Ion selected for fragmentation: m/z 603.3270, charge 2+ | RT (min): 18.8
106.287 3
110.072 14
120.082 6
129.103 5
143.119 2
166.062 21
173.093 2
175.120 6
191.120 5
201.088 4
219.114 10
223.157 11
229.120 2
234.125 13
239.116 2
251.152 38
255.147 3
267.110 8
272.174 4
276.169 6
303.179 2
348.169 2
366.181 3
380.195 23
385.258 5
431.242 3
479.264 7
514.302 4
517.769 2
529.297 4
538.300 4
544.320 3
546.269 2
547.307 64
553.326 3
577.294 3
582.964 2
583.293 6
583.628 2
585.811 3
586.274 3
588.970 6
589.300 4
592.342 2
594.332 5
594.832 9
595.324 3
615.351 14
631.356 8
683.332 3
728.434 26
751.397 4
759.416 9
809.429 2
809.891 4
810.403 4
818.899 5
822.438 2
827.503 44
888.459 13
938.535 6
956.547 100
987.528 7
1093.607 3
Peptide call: FAVEQSLQAGR (90%)
Modifications: none
Formula: C52H84N16O17
Calculated monoisotopic mass: 1204.6200 Da
Precursor mass error: +16.1 ppm
Explained intensity: 12%
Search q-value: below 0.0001
Protein: Guanylate kinase (gmk, A0A8S0VYA9)
Residues: 98-108
Protein's organism: Acididesulfobacillus acetoxydans
Annotation: 888.459 (y_8); 219.114 (b_2); 759.416 (y_7); 631.356 (y_6); 987.528 (y_9); 175.120 (y_1); 120.082 (Imm-F); 191.120 (a_2); 544.320 (y_5); 431.242 (y_4); 303.179 (y_3)
Likely also present: IHEVLTEIPR/2 at m/z 603.85, with 251.152 (b_2); 272.174 (y_2); 380.195 (b_3); 385.258 (y_3); 479.264 (b_4); 514.302 (y_4); 615.351 (y_5); 728.434 (y_6); 822.438 (b_7); 827.503 (y_7); 956.547 (y_8); 1093.607 (y_9)

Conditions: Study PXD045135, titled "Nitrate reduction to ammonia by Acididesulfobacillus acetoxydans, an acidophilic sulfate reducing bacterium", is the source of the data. Sampled organism(s): Acididesulfobacillus acetoxydans. Cleaved with trypsin. Spectra were acquired by HCD fragmentation; the instrument was Orbitrap Exploris 480.